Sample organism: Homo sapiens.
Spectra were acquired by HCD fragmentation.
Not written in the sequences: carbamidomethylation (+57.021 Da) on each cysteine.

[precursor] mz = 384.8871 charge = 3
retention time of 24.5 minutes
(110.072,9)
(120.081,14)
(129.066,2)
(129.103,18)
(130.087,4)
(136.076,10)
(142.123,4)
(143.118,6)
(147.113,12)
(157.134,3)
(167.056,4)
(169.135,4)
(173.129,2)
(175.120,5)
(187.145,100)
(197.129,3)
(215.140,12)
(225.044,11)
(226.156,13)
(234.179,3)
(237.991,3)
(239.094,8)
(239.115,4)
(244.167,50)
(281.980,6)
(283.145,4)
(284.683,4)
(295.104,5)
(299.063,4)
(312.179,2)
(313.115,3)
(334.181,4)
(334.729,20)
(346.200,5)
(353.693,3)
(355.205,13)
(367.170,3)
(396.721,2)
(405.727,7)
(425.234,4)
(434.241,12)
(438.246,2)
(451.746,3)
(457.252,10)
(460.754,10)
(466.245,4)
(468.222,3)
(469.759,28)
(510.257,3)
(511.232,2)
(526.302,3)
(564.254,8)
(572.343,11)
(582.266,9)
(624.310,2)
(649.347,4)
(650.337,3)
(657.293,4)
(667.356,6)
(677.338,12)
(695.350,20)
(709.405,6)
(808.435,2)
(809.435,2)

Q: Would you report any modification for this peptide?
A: No, nothing to report.

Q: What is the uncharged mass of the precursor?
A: Computed: 1151.639 Da. Method: (m/z − 1.00728) × 3.

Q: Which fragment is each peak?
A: {"147.113": "y1 +K", "244.167": "y2 +P", "572.343": "y5 +TNI", "709.405": "y6 +H", "355.205": "y6 2+", "405.727": "y7 2+ +T", "434.241": "y8 2+ +G", "469.759": "y9 2+ +A", "526.302": "y10 2+ +L", "215.140": "b2 +TL", "129.103": "y1-H2O", "130.087": "y1-NH3", "226.156": "y2-H2O", "346.200": "y6-H2O 2+", "396.721": "y7-H2O 2+", "425.234": "y8-H2O 2+", "460.754": "y9-H2O 2+", "197.129": "b2-H2O", "187.145": "a2", "129.066": "internal-AG", "239.115": "internal-TH", "466.245": "internal-HTNI", "110.072": "immonium H"}

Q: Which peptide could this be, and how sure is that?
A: TLAGTHTNIPK, 99%

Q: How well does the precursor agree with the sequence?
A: The error is +8.3 ppm, given a calculated m/z of 384.8839.

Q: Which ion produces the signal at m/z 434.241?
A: The ion at m/z 434.241 is y8 2+, corresponding to the last 8 residues (GTHTNIPK), charge 2+.

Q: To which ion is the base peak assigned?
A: The m/z 187.145 peak is a2, meaning the first 2 residues (TL), charge 1+, minus CO.